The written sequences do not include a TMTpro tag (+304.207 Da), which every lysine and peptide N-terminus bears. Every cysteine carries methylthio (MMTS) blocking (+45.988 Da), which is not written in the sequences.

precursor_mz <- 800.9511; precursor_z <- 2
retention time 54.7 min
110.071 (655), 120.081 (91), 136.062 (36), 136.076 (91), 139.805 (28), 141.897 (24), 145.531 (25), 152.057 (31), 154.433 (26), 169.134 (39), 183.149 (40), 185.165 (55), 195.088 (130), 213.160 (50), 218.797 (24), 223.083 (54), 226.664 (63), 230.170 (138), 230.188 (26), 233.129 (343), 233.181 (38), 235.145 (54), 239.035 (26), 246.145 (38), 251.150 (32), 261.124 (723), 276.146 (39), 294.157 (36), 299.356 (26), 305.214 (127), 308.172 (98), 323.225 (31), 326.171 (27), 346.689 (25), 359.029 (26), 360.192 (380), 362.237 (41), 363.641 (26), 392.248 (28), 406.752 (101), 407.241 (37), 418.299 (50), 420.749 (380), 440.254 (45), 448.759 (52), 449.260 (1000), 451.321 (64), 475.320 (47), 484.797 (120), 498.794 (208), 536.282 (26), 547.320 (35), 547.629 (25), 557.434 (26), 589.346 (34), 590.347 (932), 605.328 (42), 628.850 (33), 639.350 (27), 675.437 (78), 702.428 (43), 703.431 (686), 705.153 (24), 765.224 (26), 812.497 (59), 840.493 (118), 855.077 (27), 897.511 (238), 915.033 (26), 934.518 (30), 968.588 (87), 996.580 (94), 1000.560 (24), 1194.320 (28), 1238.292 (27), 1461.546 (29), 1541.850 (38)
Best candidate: GIDIHGVPYVIN (prob. 99%)
Formula: C68[13C]7H118N16[15N]2O20; Theoretical neutral mass: 1599.8945 Da; Share of listed intensity explained: 75%; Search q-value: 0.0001; Neutral mass: 1599.888 Da; Order taken from the database: I11-N12
Ion assignments: 110.071: H immonium, 136.076: Y immonium, 185.165: int(VI-CO), 195.088: int(HG), 213.160: int(VI), 233.129: int(PY-CO), 246.145: y2, 251.150: int(IH), 261.124: int(PY), 294.157: int(HGV), 305.214: intact tag, 308.172: int(IHG), 360.192: int(VPY), 362.237: b1, 407.241: int(IHGV), 440.254: b6-H2O 2+, 449.260: b6 2+, 475.320: b2, 498.794: b7 2+, 547.320: b8 2+, 590.347: b3, 605.328: y5, 628.850: b9 2+, 675.437: a4, 703.431: b4, 812.497: a5, 840.493: b5, 897.511: b6, 968.588: a7, 996.580: b7

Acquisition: In terms of species, the sample is from Homo sapiens. Conditions of this sample: strain: LNCaP; material: nuclear lysate. Proteolytic enzyme: trypsin. Which instrument and fragmentation? Orbitrap Exploris 480 and HCD.